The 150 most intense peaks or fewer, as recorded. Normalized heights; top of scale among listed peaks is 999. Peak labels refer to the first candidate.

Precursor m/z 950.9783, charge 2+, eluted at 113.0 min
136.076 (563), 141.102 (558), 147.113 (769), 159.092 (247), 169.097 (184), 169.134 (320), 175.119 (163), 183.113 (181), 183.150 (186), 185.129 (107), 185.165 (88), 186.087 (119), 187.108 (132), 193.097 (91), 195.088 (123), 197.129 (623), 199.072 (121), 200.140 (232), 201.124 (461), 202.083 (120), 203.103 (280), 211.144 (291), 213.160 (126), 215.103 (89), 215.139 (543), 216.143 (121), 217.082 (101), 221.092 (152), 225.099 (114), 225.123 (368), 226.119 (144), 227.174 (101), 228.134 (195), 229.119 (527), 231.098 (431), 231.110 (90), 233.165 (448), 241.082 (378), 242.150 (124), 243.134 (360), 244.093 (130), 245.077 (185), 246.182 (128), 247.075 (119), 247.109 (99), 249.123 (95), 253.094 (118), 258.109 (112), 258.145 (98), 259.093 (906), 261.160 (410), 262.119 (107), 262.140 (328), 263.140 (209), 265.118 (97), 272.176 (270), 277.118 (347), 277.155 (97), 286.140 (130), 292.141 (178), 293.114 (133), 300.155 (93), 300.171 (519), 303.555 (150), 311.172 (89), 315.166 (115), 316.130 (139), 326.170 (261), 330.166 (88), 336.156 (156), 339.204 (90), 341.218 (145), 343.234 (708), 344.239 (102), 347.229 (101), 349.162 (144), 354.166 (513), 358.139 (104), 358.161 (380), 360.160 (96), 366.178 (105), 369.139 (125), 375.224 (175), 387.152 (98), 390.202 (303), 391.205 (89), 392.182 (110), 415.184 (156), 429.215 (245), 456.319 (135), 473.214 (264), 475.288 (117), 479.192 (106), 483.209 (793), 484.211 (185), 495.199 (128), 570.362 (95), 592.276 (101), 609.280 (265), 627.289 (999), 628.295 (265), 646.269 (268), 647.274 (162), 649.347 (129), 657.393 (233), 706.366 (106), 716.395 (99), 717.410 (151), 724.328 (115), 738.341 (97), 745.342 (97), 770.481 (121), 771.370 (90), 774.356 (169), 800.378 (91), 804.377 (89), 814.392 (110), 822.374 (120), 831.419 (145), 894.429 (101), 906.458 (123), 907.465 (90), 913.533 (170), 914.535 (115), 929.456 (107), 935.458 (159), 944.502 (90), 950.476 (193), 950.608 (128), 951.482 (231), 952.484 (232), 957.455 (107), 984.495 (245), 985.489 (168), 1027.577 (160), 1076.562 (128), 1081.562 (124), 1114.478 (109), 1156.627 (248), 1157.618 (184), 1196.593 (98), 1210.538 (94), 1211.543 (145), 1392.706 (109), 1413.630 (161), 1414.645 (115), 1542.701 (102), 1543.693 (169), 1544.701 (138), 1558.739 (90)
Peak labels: 336.156 -> y3; 473.214 -> y4; 627.289 -> y6; 774.356 -> y7; 984.495 -> y9; 894.429 -> y16 2+; 261.160 -> b2; 390.202 -> b3; 804.377 -> b7; 233.165 -> a2; 136.076 -> immonium Y; 391.205 -> b3 isotope; 628.295 -> y6 isotope
Candidates, best first:
#1 IFELEGDLPLFPGHGPY (more likely than not, 80%)
Precursor neutral mass: 1899.942 Da

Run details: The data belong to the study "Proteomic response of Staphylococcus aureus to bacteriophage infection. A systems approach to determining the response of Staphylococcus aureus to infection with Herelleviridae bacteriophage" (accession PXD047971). organism=Staphylococcus aureus. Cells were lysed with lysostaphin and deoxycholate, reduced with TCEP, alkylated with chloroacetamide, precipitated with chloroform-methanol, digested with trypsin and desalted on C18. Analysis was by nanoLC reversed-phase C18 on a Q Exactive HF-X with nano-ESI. Sample details: strain: SA191REV (sequence type 239); material: cells; medium: LB. Digested with trypsin.